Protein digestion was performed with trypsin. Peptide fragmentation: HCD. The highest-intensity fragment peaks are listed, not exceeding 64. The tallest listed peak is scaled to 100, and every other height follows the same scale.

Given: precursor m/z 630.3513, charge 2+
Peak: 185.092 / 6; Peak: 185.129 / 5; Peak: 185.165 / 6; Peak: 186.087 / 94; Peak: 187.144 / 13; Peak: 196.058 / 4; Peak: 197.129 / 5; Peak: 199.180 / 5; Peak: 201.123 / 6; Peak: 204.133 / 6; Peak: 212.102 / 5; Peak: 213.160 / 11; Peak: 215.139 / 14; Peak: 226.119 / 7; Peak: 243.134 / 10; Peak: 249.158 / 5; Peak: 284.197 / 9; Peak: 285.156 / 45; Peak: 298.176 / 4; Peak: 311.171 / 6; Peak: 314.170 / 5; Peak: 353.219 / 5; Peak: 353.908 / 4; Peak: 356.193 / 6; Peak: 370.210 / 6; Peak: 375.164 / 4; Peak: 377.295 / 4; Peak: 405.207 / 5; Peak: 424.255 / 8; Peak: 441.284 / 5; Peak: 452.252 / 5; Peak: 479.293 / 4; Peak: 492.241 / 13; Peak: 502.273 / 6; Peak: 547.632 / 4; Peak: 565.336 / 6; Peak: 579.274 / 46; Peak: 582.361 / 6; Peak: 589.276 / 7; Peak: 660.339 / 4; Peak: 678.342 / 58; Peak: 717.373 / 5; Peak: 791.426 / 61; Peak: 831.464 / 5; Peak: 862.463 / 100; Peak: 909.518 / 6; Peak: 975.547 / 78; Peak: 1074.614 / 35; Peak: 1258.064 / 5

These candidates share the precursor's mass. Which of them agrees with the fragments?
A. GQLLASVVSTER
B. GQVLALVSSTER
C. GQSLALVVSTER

Result: B, GQVLALVSSTER. b and y ions that find a matching peak: 4 for A, 11 for B and 4 for C.

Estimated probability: 0.99
Identified fragments: y8+ = 862.463, b2+ = 186.087, y9+ = 975.547, y7+ = 791.426, y6+ = 678.342, y5+ = 579.274, b3+ = 285.156, y10+ = 1074.614, y4+ = 492.241, VL internal = 213.160, VLA internal = 284.197, b6+ = 582.361, VL-CO internal = 185.165, b6-NH3+ = 565.336, y3+ = 405.207, LA internal = 185.129, b5-NH3+ = 452.252